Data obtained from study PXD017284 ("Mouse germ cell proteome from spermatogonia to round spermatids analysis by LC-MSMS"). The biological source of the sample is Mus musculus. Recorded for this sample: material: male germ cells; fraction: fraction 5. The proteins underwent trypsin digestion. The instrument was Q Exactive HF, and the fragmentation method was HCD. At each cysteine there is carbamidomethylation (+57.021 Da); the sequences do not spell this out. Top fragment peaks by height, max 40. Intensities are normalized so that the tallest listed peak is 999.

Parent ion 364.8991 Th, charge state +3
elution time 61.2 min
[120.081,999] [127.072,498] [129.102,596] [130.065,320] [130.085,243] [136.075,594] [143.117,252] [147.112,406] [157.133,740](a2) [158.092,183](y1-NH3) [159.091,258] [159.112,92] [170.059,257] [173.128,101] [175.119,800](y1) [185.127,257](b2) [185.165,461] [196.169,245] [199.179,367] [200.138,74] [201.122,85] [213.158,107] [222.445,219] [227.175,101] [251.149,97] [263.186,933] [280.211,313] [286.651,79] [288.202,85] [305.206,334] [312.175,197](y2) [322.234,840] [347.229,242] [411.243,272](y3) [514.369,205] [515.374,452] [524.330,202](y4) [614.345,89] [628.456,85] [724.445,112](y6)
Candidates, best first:
1. ALLASLIVHR (confidence 0.99)
Modifications: none | Mass error: -5.5 ppm | Share of listed intensity explained: 22% | Protein: Aldehyde dehydrogenase (Aldh3a2, Q99PH4) | Location: 491-500 | Taxon: Mus musculus | Neutral mass: 1091.675 Da | Order not shown by the fragments: A1-L2, L3-A4, S5-L6